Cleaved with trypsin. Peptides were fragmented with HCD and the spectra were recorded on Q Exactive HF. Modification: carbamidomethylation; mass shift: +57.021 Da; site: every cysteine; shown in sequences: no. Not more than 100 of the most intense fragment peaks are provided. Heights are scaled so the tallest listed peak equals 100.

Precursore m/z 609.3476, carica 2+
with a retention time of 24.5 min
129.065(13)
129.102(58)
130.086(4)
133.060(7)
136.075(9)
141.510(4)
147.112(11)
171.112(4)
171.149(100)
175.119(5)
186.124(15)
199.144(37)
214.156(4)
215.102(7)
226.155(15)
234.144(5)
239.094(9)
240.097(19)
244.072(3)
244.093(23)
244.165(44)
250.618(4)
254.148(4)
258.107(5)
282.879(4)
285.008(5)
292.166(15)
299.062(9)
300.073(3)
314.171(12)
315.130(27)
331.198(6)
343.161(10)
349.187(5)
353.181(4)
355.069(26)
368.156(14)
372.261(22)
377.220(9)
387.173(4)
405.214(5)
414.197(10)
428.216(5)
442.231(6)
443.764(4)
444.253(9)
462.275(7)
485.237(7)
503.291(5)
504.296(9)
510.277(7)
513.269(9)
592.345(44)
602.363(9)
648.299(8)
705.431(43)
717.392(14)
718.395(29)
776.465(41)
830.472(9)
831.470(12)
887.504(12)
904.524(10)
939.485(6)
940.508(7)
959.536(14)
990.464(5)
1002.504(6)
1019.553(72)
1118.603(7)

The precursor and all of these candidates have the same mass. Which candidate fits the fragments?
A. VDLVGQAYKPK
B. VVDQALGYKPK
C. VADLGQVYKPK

The answer is B. Matched fragment ions of the b and y series: 5 for A, 13 for B and 5 for C.

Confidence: 0.99
Fragment ions: {"y1-H2O": 129.102, "y1-NH3": 130.086, "Y immonium": 136.075, "y1": 147.112, "internal-LG": 171.112, "a2": 171.149, "b2": 199.144, "internal-VD": 215.102, "y2-H2O": 226.155, "internal-DQ": 244.093, "y2": 244.165, "internal-YK": 292.166, "b3": 314.171, "internal-DQA": 315.130, "internal-VDQ": 343.161, "internal-GYK": 349.187, "y3": 372.261, "internal-ALGY": 405.214, "internal-VDQA": 414.197, "internal-DQAL": 428.216, "b4": 442.231, "y8-NH3++": 444.253, "y9++": 510.277, "b5": 513.269, "y5": 592.345, "y6": 705.431, "y7": 776.465, "y8-NH3": 887.504, "y8": 904.524, "y9": 1019.553}